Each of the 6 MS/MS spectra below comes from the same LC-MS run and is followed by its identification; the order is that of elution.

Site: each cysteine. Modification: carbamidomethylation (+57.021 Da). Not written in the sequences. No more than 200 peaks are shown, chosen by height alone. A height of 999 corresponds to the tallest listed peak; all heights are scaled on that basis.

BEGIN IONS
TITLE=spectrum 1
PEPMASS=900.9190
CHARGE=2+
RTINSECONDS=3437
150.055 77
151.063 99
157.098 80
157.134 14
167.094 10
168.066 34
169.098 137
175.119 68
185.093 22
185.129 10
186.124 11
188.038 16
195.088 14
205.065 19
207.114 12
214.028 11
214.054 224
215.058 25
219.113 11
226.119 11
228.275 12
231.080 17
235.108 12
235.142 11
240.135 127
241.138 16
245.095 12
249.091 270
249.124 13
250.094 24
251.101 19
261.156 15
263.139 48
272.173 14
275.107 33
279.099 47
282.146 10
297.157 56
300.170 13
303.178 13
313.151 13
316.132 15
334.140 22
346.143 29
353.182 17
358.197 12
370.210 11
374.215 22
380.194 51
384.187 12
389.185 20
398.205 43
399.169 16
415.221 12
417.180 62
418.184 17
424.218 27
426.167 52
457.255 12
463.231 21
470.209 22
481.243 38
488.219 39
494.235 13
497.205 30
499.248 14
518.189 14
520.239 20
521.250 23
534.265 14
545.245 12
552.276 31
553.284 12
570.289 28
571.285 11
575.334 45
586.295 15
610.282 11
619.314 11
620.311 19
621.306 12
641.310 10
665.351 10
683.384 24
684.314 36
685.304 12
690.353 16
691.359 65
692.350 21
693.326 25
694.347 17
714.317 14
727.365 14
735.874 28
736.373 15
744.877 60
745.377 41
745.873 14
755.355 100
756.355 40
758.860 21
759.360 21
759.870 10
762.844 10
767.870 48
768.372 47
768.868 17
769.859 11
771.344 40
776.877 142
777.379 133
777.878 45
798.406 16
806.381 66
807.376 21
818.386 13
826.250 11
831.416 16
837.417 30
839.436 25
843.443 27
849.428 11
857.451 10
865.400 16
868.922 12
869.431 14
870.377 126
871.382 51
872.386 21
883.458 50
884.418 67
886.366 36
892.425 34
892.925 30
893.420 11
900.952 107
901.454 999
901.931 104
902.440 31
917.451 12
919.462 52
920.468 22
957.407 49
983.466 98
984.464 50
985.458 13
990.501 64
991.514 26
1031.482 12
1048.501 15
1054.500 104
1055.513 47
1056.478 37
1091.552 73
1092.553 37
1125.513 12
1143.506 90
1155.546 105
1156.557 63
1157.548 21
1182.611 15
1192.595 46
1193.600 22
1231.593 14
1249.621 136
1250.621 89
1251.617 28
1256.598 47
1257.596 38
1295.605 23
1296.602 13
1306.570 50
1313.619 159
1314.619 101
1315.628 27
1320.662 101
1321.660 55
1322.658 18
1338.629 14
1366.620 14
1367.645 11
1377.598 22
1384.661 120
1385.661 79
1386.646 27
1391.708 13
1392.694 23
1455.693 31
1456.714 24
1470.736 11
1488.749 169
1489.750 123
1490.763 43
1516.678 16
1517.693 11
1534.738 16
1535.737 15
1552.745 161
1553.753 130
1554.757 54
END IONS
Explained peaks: 175.119 = y1, 185.093 = b2-64, 231.080 = b2-18, 240.135 = internal-PAA, 241.138 = internal-PAA iso1, 249.091 = b2, 250.094 = b2 iso1, 282.146 = b3-64, 297.157 = internal-PAAG, 303.178 = y2, 316.132 = internal-M(+15.99)PA, 346.143 = b3, 353.182 = b4-64, 374.215 = y3, 389.185 = a4, 398.205 = internal-PAAGT, 399.169 = b4-18, 417.180 = b4, 418.184 = b4 iso1, 424.218 = b5-64, 457.255 = y4-64, 470.209 = b5-18, 481.243 = b6-64, 488.219 = b5, 521.250 = y4, 545.245 = b6, 684.314 = y5, 691.359 = y6-64, 744.877 = y15-64^2+, 745.377 = y15-64^2+ iso1, 745.873 = y15-64^2+ iso2, 755.355 = y6, 756.355 = y6 iso1, 767.870 = y15-18^2+, 768.372 = y15-18^2+ iso1, 768.868 = y15-18^2+ iso2, 776.877 = y15^2+, 777.379 = y15^2+ iso1, 777.878 = y15^2+ iso2, 806.381 = y7-64, 868.922 = precursor-64^2+, 870.377 = y7, 871.382 = y7 iso1, 872.386 = y7 iso2, 919.462 = y8-64, 920.468 = y8-64 iso1, 983.466 = y8, 984.464 = y8 iso1, 990.501 = y9-64, 1054.500 = y9, 1091.552 = y10-64, 1092.553 = y10-64 iso1, 1155.546 = y10, 1156.557 = y10 iso1, 1192.595 = y11-64, 1193.600 = y11-64 iso1, 1249.621 = y12-64, 1250.621 = y12-64 iso1, 1251.617 = y12-64 iso2, 1256.598 = y11, 1257.596 = y11 iso1, 1295.605 = y12-18, 1296.602 = y12-18 iso1, 1313.619 = y12, 1314.619 = y12 iso1, 1315.628 = y12 iso2, 1320.662 = y13-64, 1321.660 = y13-64 iso1, 1322.658 = y13-64 iso2, 1384.661 = y13, 1385.661 = y13 iso1, 1455.693 = y14, 1488.749 = y15-64, 1489.750 = y15-64 iso1, 1490.763 = y15-64 iso2, 1534.738 = y15-18, 1535.737 = y15-18 iso1, 1552.745 = y15, 1553.753 = y15 iso1, 1554.757 = y15 iso2
Proposed sequence: TM(+15.99)PAAGTTAIDAYM(+15.99)AQR
ID confidence: 99%
Modified residues: oxidation on M2 and oxidation on M14; Chemical formula: C74H121N21O27S2; Intensity explained: 53%; Bonds covered: 15 of 16

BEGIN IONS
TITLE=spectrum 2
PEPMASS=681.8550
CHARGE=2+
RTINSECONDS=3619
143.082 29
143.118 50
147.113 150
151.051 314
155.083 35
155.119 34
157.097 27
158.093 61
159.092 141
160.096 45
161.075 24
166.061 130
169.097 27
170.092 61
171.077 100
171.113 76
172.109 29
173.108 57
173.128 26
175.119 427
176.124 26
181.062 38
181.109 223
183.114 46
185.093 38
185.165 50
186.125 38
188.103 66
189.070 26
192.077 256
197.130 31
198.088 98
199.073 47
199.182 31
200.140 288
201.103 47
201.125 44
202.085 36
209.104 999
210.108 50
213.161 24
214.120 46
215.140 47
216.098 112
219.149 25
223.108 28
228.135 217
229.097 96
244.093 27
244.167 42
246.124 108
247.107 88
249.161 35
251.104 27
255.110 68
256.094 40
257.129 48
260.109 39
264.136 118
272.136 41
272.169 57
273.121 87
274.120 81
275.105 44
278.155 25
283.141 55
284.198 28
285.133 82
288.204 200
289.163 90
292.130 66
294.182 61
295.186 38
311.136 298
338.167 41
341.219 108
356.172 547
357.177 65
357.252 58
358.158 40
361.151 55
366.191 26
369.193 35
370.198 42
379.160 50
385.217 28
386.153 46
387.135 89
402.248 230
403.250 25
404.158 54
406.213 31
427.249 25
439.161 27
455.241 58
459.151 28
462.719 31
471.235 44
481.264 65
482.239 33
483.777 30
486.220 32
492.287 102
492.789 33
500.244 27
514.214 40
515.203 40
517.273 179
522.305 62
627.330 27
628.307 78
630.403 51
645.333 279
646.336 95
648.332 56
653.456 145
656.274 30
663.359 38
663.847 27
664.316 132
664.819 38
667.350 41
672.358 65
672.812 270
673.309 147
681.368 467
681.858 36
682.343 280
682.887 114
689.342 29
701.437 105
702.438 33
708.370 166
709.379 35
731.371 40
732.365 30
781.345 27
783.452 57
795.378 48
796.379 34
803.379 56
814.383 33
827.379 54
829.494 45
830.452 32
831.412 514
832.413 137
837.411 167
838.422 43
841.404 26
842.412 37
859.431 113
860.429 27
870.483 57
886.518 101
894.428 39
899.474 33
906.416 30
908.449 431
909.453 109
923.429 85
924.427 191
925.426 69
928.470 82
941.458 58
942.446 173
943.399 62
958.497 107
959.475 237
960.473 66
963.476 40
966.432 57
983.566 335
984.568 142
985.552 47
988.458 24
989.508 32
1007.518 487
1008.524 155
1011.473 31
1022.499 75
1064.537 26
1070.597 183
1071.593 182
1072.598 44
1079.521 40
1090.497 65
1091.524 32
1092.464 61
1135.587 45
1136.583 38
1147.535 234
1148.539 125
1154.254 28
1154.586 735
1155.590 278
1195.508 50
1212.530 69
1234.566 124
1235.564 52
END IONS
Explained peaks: 158.093 = y1-17, 175.119 = y1, 176.124 = y1 iso1, 200.140 = a2, 228.135 = b2, 288.204 = y2, 341.219 = b3, 385.217 = y3-18, 648.332 = y6, 681.858 = precursor^2+, 731.371 = y7-64, 795.378 = y7, 796.379 = y7 iso1, 859.431 = y8-64, 860.429 = y8-64 iso1, 923.429 = y8, 958.497 = y9-64, 1022.499 = y9, 1135.587 = y10, 1136.583 = y10 iso1
Proposed sequence: NILVQM(+15.99)SSADIR
ID confidence: 90%
Modified residues: oxidation on M6; Chemical formula: C56H99N17O20S; Intensity explained: 11%; Bonds covered: 7 of 11; From protein: Eukaryotic translation initiation factor 3 subunit J (Q0ZB73)
Probable second peptide in the scan: QSGMQWQDLNR/2 at m/z 681.82, with 216.098 = b2, 273.121 = b3, 289.163 = y2, 402.248 = y3, 517.273 = y4, 645.333 = y5, 831.412 = y6, 959.475 = y7, 1147.535 = y9, 1234.566 = y10

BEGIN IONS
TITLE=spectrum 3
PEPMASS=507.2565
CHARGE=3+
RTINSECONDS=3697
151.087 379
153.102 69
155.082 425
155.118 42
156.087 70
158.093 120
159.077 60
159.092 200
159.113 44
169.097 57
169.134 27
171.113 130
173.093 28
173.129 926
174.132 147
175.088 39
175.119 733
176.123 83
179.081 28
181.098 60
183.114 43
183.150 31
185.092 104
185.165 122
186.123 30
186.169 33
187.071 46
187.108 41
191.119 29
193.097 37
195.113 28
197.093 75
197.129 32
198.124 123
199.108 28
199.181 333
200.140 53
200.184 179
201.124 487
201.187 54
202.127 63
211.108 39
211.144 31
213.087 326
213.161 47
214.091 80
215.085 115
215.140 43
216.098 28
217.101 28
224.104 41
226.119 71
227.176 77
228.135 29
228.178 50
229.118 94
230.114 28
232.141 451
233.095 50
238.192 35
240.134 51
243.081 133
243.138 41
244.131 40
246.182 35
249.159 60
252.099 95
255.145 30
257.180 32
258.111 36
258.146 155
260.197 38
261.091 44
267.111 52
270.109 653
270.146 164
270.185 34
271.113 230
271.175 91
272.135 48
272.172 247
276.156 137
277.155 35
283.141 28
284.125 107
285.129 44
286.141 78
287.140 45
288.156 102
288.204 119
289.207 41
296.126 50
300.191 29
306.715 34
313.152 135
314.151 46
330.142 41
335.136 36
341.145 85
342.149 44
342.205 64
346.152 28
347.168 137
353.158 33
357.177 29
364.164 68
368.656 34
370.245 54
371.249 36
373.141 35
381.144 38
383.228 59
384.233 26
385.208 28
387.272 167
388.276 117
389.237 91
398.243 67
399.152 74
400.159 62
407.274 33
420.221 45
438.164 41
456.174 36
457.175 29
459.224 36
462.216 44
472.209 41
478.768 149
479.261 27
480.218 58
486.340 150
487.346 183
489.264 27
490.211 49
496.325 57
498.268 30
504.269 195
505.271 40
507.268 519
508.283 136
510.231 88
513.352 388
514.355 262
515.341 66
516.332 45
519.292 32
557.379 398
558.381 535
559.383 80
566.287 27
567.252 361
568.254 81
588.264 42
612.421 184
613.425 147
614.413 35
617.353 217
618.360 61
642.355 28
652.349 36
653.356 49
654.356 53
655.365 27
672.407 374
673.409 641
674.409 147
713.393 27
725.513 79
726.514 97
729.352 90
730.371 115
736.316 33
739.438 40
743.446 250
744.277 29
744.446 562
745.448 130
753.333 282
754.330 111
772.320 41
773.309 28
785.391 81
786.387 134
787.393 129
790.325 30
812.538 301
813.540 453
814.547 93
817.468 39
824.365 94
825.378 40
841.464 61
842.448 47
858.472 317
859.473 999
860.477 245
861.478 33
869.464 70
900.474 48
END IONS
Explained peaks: 173.093 = b3^2+, 226.119 = b2-18, 230.114 = b4^2+, 244.131 = b2, 258.146 = y2-18, 276.156 = y2, 389.237 = y3, 459.224 = b4, 504.269 = y4, 505.271 = y4 iso1, 588.264 = b5, 617.353 = y5, 618.360 = y5 iso1, 772.320 = b7-18, 773.309 = b7-17, 790.325 = b7, 817.468 = y7
Proposed sequence: DKTNEDSLIDIEK
ID confidence: 90%
Modified residues: none; Chemical formula: C63H106N16O27; Intensity explained: 5%; Bonds covered: 10 of 12; From protein: Choline/carnitine acyltransferase domain-containing protein (A0A8R2ASD8)

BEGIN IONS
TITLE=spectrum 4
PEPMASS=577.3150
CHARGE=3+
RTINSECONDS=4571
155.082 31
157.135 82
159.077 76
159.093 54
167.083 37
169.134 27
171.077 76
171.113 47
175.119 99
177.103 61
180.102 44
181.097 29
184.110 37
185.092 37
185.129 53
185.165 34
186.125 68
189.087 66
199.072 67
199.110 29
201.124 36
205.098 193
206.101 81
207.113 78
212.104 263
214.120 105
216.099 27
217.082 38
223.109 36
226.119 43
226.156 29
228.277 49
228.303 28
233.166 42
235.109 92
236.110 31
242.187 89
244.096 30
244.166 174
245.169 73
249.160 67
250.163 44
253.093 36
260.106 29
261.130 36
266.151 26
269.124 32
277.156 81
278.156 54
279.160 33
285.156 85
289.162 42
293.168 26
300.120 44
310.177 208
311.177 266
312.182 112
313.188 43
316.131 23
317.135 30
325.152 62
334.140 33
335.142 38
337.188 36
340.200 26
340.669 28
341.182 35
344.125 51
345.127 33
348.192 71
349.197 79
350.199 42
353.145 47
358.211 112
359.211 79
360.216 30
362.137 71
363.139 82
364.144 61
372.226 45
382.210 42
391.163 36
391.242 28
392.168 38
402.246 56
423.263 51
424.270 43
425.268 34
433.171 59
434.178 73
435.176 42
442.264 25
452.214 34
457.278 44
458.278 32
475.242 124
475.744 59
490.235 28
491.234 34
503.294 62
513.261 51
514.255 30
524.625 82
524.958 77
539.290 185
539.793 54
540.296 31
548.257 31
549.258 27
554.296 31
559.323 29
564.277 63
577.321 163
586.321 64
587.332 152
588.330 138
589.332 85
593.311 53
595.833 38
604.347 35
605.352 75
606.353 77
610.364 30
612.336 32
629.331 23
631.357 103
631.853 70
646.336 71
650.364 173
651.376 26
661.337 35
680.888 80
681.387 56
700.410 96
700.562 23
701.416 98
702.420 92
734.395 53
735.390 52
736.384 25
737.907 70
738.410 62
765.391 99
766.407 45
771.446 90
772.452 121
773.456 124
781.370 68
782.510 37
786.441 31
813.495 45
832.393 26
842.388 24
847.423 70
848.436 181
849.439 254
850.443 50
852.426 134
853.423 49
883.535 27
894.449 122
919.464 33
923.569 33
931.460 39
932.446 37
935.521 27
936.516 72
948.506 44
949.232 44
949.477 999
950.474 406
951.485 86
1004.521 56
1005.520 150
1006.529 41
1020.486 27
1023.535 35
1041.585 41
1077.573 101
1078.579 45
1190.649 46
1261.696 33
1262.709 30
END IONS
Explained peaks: 159.077 = b2, 175.119 = y1, 269.124 = internal-GPN, 285.156 = internal-NVA, 289.162 = y2, 300.120 = internal-PSD, 313.188 = internal-KPS, 353.145 = b4-17, 382.210 = internal-PNVA, 402.246 = y3, 452.214 = b5-17, 475.242 = y8^2+, 475.744 = y8^2+ iso1, 503.294 = y4, 524.625 = y14^3+, 524.958 = y14^3+ iso1, 539.290 = y9^2+, 539.793 = y9^2+ iso1, 540.296 = y9^2+ iso2, 595.833 = y10^2+, 631.357 = y11^2+, 631.853 = y11^2+ iso1, 650.364 = y5, 680.888 = y12^2+, 681.387 = y12^2+ iso1, 737.907 = y13^2+, 738.410 = y13^2+ iso1, 765.391 = y6, 852.426 = y7, 853.423 = y7 iso1, 931.460 = y8-18, 932.446 = y8-17, 949.477 = y8, 950.474 = y8 iso1, 951.485 = y8 iso2, 1077.573 = y9, 1078.579 = y9 iso1, 1190.649 = y10, 1261.696 = y11, 1262.709 = y11 iso1
Proposed sequence: TGPNVALKPSDFTINR
ID confidence: 99%
Modified residues: none; Chemical formula: C76H124N22O24; Intensity explained: 32%; Bonds covered: 14 of 15; From protein: Uncharacterized protein (A0A8R2AN70)

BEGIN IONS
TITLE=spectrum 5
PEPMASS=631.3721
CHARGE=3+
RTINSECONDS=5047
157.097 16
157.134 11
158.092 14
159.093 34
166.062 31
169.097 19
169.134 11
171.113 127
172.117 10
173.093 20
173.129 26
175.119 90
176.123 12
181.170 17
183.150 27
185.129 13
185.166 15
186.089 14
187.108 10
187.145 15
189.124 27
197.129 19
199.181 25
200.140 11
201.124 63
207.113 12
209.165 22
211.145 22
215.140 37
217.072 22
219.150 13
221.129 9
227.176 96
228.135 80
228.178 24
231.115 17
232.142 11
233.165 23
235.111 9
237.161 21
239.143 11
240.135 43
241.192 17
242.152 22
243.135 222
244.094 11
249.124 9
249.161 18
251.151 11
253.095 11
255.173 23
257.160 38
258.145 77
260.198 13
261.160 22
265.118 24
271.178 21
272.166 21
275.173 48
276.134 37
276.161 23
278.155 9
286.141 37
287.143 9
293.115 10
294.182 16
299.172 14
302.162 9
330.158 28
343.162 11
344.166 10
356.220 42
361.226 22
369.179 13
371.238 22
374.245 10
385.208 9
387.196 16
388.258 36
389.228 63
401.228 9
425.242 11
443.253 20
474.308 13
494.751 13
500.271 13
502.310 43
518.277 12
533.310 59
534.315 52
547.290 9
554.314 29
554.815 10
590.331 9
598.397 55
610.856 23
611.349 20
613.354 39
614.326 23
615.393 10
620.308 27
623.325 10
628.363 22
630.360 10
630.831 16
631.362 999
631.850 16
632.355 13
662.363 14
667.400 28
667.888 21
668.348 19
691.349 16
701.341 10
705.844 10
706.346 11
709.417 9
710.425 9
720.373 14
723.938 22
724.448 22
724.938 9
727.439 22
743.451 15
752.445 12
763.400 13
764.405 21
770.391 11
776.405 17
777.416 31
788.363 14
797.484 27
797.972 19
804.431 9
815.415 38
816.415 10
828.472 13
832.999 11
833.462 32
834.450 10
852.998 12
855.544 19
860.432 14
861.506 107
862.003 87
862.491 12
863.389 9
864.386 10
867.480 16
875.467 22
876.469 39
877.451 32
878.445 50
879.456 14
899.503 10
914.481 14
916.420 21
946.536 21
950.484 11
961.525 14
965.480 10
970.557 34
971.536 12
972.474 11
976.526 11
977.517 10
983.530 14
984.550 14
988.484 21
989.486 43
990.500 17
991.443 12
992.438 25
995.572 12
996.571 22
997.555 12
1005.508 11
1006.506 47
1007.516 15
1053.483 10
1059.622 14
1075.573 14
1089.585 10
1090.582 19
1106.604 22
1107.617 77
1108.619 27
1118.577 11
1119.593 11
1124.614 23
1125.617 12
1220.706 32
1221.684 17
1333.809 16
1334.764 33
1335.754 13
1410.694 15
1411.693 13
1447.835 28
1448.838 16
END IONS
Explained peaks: 171.113 = b2, 172.117 = b2 iso1, 200.140 = a3, 228.135 = b3, 257.160 = y2-18, 258.145 = y2-17, 271.178 = a4, 275.173 = y2, 276.134 = internal-GAF, 299.172 = b4, 374.245 = internal-FIL, 388.258 = y3, 554.314 = y9^2+, 554.815 = y9^2+ iso1, 598.397 = y5, 610.856 = y10^2+, 667.400 = y11^2+, 723.938 = y12^2+, 727.439 = y6, 797.484 = y13^2+, 832.999 = y14^2+, 852.998 = y15-17^2+, 855.544 = y7, 861.506 = y15^2+, 862.003 = y15^2+ iso1, 970.557 = y8, 1090.582 = y9-17, 1107.617 = y9, 1108.619 = y9 iso1, 1220.706 = y10
Proposed sequence: AVGAFILLHDKEPIIQK
ID confidence: 99%
Modified residues: none; Chemical formula: C89H146N22O23; Intensity explained: 20%; Bonds covered: 13 of 16; From protein: TOG domain-containing protein (A0A8R2M1S6)

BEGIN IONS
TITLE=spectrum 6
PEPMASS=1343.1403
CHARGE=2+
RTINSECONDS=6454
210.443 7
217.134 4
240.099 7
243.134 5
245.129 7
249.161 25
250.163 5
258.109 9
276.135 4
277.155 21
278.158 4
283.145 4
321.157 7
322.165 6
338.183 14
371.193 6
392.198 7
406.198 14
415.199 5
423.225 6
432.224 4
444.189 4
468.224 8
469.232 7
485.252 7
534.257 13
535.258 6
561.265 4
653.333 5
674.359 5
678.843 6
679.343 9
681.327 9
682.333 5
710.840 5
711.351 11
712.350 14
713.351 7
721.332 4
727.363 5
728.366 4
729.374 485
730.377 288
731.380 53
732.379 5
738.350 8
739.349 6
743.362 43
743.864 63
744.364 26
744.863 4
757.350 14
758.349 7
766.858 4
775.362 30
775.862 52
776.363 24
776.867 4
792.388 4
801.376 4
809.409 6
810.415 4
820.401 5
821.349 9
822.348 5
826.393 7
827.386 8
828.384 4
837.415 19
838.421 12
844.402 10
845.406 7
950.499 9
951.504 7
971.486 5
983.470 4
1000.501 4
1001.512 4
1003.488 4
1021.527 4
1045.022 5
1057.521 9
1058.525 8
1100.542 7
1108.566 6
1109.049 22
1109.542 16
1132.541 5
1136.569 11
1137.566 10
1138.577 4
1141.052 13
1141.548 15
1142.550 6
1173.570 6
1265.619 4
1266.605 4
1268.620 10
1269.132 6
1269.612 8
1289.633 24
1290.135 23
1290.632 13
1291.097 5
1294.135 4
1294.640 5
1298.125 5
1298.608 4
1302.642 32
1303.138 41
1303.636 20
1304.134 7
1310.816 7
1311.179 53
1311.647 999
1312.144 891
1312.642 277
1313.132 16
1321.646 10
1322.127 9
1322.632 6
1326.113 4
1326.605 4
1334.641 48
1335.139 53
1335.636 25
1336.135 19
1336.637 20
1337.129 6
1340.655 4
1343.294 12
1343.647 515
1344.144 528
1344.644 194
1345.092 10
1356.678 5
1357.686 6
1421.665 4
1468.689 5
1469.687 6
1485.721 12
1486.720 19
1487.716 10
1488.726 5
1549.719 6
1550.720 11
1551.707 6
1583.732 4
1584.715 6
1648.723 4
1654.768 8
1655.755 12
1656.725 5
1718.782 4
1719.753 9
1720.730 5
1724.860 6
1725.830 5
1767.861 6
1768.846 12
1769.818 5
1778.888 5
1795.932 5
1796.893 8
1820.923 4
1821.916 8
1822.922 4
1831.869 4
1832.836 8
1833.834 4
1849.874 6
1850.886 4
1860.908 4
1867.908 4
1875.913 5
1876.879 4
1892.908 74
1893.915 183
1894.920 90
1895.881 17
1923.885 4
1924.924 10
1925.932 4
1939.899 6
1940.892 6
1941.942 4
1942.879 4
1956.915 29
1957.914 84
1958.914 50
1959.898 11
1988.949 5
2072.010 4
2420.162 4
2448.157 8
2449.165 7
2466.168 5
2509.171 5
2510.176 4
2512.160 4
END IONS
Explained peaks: 249.161 = a2, 250.163 = a2 iso1, 277.155 = b2, 278.158 = b2 iso1, 321.157 = y2-17, 338.183 = y2, 371.193 = internal-LEQ, 392.198 = internal-PFF, 406.198 = b3, 432.224 = internal-QFGV, 468.224 = y3-17, 485.252 = y3, 534.257 = b4, 535.258 = b4 iso1, 653.333 = a5, 678.843 = y11-64^2+, 679.343 = y11-64^2+ iso1, 681.327 = b5, 682.333 = b5 iso1, 710.840 = y11^2+, 712.350 = y5-17, 713.351 = y5-17 iso1, 729.374 = y5, 730.377 = y5 iso1, 731.380 = y5 iso2, 732.379 = y5 iso3, 738.350 = b6, 739.349 = b6 iso1, 743.362 = y12-64^2+, 743.864 = y12-64^2+ iso1, 744.364 = y12-64^2+ iso2, 744.863 = y12-64^2+ iso3, 775.362 = y12^2+, 775.862 = y12^2+ iso1, 776.363 = y12^2+ iso2, 776.867 = y12^2+ iso3, 826.393 = y6-18, 837.415 = b7, 838.421 = b7 iso1, 844.402 = y6, 845.406 = y6 iso1, 950.499 = b8, 951.504 = b8 iso1, 983.470 = y7-17, 1000.501 = y7, 1001.512 = y7 iso1, 1108.566 = a10, 1136.569 = b10, 1137.566 = b10 iso1, 1138.577 = b10 iso2, 1265.619 = b11, 1356.678 = y11-64, 1357.686 = y11-64 iso1, 1485.721 = y12-64, 1486.720 = y12-64 iso1, 1487.716 = y12-64 iso2, 1488.726 = y12-64 iso3, 1549.719 = y12, 1892.908 = b17-64, 1956.915 = b17
Proposed sequence: YLEQFGVIADEATTM(+15.99)RDPFFYR
ID confidence: 90%
Modified residues: oxidation on M15; Chemical formula: C123H177N29O37S; Intensity explained: 24%; Bonds covered: 14 of 21

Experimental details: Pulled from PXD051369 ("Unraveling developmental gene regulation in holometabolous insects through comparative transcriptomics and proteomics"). organism=Bombyx mori. The proteins had been digested by trypsin. Mass spectrometer Orbitrap Exploris 480, fragmentation HCD.